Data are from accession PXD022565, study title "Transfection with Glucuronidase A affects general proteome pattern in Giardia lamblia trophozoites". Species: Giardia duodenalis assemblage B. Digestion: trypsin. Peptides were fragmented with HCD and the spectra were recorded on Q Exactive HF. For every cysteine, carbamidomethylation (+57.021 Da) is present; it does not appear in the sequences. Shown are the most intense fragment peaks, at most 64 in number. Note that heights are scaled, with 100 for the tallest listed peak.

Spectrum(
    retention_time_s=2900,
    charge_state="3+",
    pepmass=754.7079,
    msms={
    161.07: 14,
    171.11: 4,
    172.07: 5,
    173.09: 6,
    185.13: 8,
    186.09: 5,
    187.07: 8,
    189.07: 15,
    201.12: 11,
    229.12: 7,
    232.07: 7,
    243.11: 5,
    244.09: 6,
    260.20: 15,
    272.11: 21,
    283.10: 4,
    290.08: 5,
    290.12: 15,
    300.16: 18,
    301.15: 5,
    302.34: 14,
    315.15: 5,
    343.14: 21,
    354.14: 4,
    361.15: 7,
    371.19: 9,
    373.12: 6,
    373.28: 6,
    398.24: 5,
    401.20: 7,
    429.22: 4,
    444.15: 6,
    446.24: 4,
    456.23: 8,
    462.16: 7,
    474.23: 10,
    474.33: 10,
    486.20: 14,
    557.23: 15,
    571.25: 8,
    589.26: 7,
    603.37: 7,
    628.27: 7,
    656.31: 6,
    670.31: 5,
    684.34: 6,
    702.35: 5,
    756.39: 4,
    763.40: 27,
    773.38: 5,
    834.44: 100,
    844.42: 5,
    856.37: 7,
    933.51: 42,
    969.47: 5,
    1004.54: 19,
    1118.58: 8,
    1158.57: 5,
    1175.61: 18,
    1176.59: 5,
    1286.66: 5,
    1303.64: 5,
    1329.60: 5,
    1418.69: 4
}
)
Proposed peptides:
1. GMTALDLAADQGNAVACETILK: secure, 99%
PTMs: only the fixed ones
Chemical formula: C94H160N26O34S2
Calculated mass: 2261.1032 Da
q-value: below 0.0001
Observed mass: 2261.102 Da
Stretches of unproven order: G1-M2, L21-K22
Annotation: a2+ at 161.07; int. AV at 171.11; int. GN at 172.07; int. TA at 173.09; int. AL at 185.13; int. QG at 186.09; int. AD at 187.07; b2+ at 189.07; int. LD-CO at 201.12; int. LD at 229.12; int. AC at 232.07; int. GNA at 243.11; int. DQ at 244.09; y2+ at 260.20; b3-H2O+ at 272.11; int. CE at 290.08; b3+ at 290.12; int. ALD at 300.16; b4-H2O+ at 343.14; b4+ at 361.15; int. DLAA at 371.19; y3+ at 373.28; int. TALD at 401.20; a5+ at 446.24; b5-H2O+ at 456.23; int. ACET at 462.16; b5+ at 474.23; y4+ at 474.33; b6-H2O+ at 571.25; b6+ at 589.26; y5+ at 603.37; b7-H2O+ at 684.34; b7+ at 702.35; y6+ at 763.40; b8+ at 773.38; y7+ at 834.44; b9+ at 844.42; y8+ at 933.51; y9+ at 1004.54; y10+ at 1118.58; y11-NH3+ at 1158.57; y11+ at 1175.61; y12+ at 1303.64; b14+ at 1329.60; y13+ at 1418.69